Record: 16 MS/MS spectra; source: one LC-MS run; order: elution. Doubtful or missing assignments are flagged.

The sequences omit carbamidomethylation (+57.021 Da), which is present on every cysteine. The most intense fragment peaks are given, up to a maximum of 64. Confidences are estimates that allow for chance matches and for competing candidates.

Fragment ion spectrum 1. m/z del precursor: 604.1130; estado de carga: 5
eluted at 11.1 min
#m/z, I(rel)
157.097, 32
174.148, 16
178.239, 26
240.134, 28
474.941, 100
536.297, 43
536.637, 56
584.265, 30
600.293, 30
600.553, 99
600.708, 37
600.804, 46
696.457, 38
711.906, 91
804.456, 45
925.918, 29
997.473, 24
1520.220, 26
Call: no reliable match
Precursor neutral mass: 3015.529 Da

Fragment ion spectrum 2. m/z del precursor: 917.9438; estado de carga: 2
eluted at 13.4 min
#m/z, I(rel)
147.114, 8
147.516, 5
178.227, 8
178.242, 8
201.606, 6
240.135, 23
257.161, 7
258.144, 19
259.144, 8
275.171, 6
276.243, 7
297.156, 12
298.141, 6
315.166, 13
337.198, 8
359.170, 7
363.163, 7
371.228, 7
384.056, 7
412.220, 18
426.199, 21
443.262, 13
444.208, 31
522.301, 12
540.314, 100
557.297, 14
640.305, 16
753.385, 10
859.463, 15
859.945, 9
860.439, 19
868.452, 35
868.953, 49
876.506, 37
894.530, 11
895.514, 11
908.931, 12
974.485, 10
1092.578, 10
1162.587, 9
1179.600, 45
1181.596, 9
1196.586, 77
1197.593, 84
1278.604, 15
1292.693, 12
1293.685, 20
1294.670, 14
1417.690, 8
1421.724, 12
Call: no reliable match
Precursor neutral mass: 1833.873 Da

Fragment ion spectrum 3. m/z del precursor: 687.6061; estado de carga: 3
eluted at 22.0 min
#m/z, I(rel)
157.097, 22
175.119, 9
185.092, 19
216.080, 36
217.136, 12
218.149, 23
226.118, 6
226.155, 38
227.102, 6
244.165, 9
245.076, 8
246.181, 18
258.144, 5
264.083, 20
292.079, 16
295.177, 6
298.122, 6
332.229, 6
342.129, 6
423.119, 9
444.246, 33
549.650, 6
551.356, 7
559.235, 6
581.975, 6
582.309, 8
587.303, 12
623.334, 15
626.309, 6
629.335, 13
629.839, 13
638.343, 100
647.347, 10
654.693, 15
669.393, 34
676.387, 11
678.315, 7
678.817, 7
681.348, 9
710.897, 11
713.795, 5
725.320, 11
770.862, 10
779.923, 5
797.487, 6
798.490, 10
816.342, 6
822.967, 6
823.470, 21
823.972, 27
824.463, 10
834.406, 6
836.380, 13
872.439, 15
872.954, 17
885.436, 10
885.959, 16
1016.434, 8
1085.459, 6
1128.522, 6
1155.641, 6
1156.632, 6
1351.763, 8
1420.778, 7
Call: CMMAQYNRHDS(ph)PEDVK (tentative)
Precursor neutral mass: 2059.796 Da
Fragment assignments: 246.181 = y2, 264.083 = a2, 292.079 = b2, 423.119 = b3, 587.303 = y5, 770.862 = y13-H3PO4(2+), 836.380 = y14-H3PO4(2+)

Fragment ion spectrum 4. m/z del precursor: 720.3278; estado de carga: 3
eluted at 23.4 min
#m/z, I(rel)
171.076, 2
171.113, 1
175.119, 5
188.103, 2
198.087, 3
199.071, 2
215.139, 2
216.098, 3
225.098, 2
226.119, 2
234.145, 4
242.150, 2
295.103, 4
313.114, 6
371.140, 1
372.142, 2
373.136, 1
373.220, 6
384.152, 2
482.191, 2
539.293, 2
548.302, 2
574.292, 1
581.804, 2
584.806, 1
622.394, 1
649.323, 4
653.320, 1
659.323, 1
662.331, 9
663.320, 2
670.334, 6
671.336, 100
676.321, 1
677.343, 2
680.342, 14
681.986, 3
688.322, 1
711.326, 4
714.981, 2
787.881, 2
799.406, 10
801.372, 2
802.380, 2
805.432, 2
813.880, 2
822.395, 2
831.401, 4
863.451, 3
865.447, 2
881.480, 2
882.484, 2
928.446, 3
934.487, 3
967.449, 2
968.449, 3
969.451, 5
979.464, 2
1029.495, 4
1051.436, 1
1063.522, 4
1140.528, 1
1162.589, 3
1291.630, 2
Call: unidentified
Precursor neutral mass: 2157.962 Da

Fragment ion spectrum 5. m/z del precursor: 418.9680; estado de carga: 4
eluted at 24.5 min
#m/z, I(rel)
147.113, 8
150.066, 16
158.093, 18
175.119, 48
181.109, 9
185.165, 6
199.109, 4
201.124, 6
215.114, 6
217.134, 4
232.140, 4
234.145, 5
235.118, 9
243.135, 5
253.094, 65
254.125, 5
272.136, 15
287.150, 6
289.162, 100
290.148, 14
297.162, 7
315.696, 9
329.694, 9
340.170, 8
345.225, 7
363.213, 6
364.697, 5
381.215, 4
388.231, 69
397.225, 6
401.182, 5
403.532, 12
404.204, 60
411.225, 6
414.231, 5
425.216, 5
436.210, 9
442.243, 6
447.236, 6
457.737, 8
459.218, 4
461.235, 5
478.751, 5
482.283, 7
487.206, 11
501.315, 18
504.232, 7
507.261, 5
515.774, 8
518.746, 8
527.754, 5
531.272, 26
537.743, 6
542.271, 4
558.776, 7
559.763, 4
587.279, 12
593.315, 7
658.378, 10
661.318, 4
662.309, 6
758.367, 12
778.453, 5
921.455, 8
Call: EDIKSSVY(ph)RLLNR (tentative); alternatively EDIKSS(ph)VYRLLNR (doubtful); alternatively EDIKS(ph)SVYRLLNR (doubtful)
The doubt is over which residue is modified.
Precursor neutral mass: 1671.843 Da
Fragment assignments under the best match: 158.093 = y1-NH3, 175.119 = y1, 235.118 = b4-NH3(2+), 272.136 = y2-NH3, 287.150 = b5(2+), 289.162 = y2, 457.737 = y6(2+), 507.261 = y7(2+), 542.271 = y8-NH3(2+)

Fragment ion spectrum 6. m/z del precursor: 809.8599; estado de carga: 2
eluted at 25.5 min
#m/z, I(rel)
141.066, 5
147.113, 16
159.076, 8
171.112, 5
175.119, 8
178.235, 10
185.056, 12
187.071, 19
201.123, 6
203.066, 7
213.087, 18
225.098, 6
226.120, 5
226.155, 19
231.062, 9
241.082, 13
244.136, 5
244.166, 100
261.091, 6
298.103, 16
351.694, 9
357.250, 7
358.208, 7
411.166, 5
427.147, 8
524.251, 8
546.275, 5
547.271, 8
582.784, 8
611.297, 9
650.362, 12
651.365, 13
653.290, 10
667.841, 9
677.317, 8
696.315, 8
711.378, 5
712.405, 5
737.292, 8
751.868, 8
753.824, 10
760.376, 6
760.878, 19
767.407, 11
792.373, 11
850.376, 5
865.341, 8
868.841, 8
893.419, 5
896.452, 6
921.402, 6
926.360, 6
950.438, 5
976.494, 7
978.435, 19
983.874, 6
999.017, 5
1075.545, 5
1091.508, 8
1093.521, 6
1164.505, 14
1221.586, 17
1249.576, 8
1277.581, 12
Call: GELGAS(ph)QEGSEHIPK (confident)
Error: +1.0 ppm | Species: Mus musculus | Precursor neutral mass: 1617.705 Da | Stretches of unproven order: G1-E2, L3-Q7, G9-H12
Fragment assignments: 147.113 = y1, 159.076 = a2, 171.112 = int LG, 187.071 = b2, 226.155 = y2-H2O, 244.166 = y2, 357.250 = y3, 411.166 = int GSEH, 547.271 = y10-H3PO4(2+), 582.784 = y11-H3PO4(2+), 611.297 = y12-H3PO4(2+), 667.841 = y13-H3PO4(2+), 760.878 = parent-H3PO4(2+), 767.407 = y7, 896.452 = y8, 1093.521 = y10-H3PO4, 1164.505 = b12-H3PO4, 1221.586 = y12-H3PO4, 1277.581 = b13-H3PO4

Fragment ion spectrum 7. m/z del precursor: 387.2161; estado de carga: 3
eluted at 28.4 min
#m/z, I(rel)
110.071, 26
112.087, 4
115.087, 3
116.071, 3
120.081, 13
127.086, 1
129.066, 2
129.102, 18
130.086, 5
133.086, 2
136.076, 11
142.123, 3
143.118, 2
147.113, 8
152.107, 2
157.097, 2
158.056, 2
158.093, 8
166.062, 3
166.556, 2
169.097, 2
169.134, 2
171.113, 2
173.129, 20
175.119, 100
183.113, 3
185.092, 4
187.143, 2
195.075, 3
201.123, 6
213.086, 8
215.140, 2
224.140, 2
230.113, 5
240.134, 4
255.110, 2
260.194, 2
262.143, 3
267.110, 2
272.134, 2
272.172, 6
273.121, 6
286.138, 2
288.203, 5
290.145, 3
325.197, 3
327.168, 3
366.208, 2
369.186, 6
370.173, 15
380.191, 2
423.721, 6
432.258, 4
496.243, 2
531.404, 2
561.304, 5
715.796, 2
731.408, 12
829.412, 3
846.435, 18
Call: LTVDGLEKER (fairly confident)
Error: +1.7 ppm | Species: Mus musculus | Precursor neutral mass: 1158.626 Da | Stretches of unproven order: L1-T2, G5-L6, K8-E9
Fragment assignments: 112.087 = immonium R-NH3, 143.118 = int GL-CO, 158.093 = y1-NH3, 171.113 = int GL, 173.129 = int TV-CO, 175.119 = y1, 183.113 = int TV-H2O, 187.143 = a2, 201.123 = int TV, 215.140 = b2, 366.208 = y6(2+), 423.721 = y7(2+), 432.258 = y3, 561.304 = y4, 731.408 = y6, 829.412 = y7-NH3, 846.435 = y7

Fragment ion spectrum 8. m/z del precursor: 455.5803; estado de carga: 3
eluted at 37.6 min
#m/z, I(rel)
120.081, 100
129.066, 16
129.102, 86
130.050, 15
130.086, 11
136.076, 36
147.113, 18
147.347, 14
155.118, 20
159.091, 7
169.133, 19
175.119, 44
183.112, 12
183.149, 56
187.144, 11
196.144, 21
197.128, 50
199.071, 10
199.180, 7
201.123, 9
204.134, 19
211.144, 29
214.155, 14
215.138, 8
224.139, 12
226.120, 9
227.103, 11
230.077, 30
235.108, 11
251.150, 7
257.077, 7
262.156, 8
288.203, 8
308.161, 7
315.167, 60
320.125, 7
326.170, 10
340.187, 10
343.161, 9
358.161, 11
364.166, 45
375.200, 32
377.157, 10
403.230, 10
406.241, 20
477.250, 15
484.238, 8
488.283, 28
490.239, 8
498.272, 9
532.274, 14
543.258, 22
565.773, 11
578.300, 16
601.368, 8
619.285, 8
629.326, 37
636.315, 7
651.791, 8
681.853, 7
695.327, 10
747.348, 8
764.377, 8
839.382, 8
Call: QQHIEQLLAER (leaning)
Precursor neutral mass: 1363.719 Da
Fragment assignments: 175.119 = y1, 375.200 = y3, 377.157 = b3-NH3, 488.283 = y4, 490.239 = b4-NH3, 601.368 = y5, 619.285 = b5-NH3, 636.315 = b5, 747.348 = b6-NH3, 764.377 = b6

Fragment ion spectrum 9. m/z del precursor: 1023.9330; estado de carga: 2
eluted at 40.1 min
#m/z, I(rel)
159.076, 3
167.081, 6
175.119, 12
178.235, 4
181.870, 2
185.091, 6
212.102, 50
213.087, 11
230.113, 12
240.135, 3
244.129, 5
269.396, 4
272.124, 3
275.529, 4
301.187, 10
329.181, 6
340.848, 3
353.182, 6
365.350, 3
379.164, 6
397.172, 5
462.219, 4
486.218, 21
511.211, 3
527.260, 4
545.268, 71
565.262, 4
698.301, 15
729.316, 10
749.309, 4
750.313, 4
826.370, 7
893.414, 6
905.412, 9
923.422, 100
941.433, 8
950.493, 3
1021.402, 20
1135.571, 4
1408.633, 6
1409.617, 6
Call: unknown
Precursor neutral mass: 2045.851 Da

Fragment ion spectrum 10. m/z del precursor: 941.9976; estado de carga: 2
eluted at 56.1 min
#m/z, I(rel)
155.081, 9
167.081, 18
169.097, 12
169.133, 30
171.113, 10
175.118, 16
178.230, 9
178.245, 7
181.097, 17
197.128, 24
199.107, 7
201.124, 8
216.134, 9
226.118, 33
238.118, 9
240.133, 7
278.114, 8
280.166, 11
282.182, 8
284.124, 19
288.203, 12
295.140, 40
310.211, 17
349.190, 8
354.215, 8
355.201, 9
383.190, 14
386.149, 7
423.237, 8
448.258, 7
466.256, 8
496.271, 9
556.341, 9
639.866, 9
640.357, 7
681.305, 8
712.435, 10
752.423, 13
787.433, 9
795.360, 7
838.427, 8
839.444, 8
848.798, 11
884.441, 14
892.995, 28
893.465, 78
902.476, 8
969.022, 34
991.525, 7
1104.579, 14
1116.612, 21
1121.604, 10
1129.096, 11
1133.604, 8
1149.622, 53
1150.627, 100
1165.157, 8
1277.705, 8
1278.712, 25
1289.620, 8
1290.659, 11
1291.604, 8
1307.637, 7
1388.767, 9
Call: no confident match
Precursor neutral mass: 1881.981 Da

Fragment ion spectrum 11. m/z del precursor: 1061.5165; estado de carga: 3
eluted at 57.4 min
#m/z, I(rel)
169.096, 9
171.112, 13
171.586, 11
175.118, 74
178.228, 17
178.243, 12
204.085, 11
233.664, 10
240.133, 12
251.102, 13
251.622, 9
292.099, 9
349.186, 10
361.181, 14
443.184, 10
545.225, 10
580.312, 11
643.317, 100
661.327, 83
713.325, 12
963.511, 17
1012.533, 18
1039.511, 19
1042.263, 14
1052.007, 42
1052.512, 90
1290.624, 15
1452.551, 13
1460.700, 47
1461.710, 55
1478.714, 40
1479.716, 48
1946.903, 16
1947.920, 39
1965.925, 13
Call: unassigned
Precursor neutral mass: 3181.528 Da

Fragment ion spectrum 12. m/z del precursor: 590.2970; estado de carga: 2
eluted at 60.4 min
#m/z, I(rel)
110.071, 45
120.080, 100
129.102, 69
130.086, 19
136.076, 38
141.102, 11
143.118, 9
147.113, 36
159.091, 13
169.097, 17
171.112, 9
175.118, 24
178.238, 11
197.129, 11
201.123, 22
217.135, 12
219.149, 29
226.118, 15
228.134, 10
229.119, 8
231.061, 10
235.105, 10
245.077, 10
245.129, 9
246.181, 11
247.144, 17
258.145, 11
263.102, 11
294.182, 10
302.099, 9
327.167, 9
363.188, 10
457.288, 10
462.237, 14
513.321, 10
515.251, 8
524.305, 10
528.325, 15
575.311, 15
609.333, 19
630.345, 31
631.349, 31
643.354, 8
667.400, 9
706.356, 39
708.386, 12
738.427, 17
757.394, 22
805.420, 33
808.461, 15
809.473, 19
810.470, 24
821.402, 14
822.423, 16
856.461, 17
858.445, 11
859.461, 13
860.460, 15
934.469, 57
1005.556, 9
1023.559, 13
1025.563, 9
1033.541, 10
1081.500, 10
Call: EDLNVSEVFK (fairly confident)
Error: -2.1 ppm | Species: Mus musculus | Precursor neutral mass: 1178.579 Da | Stretches of unproven order: E1-D2, S6-V8
Fragment assignments: 120.080 = immonium F, 129.102 = y1-H2O, 130.086 = y1-NH3, 147.113 = y1, 245.077 = b2, 294.182 = y2, 609.333 = y5, 708.386 = y6, 805.420 = y7-NH3, 822.423 = y7, 1033.541 = y9-NH3

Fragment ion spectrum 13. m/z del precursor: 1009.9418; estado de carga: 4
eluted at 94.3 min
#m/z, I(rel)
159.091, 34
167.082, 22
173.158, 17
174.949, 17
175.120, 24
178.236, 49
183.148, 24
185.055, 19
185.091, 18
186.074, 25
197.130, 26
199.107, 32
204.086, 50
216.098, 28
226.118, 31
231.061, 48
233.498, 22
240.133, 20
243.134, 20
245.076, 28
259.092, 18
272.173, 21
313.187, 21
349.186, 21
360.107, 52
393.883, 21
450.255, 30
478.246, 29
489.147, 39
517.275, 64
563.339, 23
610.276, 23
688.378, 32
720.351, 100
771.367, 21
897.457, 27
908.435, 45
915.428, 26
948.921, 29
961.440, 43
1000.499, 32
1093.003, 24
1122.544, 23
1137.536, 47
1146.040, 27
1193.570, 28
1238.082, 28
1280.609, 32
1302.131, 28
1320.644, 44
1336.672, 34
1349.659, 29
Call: no peptide assigned
Precursor neutral mass: 4035.738 Da

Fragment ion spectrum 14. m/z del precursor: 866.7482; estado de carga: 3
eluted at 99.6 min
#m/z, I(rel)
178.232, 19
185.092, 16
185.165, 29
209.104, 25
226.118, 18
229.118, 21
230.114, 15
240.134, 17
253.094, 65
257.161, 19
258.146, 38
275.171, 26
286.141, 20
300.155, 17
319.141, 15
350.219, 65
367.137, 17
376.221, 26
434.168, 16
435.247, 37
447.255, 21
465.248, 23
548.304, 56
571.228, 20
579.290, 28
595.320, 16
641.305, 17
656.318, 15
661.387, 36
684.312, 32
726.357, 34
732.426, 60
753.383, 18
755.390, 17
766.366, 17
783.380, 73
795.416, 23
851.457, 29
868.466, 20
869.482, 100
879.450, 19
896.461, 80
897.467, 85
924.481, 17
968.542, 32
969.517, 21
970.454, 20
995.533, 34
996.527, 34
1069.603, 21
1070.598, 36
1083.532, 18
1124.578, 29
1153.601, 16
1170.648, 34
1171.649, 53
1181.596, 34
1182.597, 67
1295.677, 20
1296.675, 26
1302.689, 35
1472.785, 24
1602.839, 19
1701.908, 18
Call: unassigned
Precursor neutral mass: 2597.223 Da
Several fragments fit a peptide of similar m/z: VIHDNFGIVEGLMTTVHAITATQK (3+, m/z 865.79): 275.171 = y2, 350.219 = b3, 376.221 = y3, 447.255 = y4, 465.248 = b4, 548.304 = y5, 579.290 = b5, 661.387 = y6, 726.357 = b6, 732.426 = y7, 783.380 = b7, 869.482 = y8, 896.461 = b8, 995.533 = b9, 1069.603 = y10, 1124.578 = b10, 1170.648 = y11, 1181.596 = b11

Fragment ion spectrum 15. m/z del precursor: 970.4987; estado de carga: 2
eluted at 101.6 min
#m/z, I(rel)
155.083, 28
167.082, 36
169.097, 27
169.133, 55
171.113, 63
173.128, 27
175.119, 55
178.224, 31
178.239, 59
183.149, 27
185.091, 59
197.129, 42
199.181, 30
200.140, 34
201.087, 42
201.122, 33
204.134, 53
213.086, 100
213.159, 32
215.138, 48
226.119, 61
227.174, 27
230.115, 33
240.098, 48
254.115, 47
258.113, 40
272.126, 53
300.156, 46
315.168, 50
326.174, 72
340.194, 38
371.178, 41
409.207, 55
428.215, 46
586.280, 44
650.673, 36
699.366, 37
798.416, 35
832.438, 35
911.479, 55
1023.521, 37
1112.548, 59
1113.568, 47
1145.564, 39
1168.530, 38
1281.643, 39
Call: unknown
Precursor neutral mass: 1938.983 Da

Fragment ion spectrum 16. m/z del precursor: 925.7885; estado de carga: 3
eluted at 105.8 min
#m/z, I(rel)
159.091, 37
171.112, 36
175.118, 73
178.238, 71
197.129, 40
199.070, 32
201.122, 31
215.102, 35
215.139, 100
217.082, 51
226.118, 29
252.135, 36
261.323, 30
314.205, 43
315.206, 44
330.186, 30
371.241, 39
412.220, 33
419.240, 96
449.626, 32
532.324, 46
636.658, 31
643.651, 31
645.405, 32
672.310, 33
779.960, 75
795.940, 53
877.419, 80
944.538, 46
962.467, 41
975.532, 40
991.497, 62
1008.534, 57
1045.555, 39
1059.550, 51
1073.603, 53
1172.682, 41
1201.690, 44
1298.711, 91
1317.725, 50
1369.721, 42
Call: no confident match
Precursor neutral mass: 2774.344 Da

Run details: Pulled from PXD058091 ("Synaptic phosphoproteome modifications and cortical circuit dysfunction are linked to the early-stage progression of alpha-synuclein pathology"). Sampled organism(s): Mus musculus. Cortex homogenized in ammonium bicarbonate with inhibitors, acetone precipitated, reduced/alkylated (iodoethanol), barocycler trypsin digestion, C18 desalting, PolyMAC phosphopeptide enrichment; nanoLC C18 160-min gradient, Orbitrap Fusion Lumos DDA HCD. Conditions of this sample: strain: C57; material: sensorimotor cortex homogenate; treatment: alpha-synuclein preformed fibrils; time: 3 months post-injection; extract: phosphopeptide enrichment (PolyMAC). Digestion was done with trypsin. Precursors were fragmented using HCD; instrument: Orbitrap Fusion Lumos.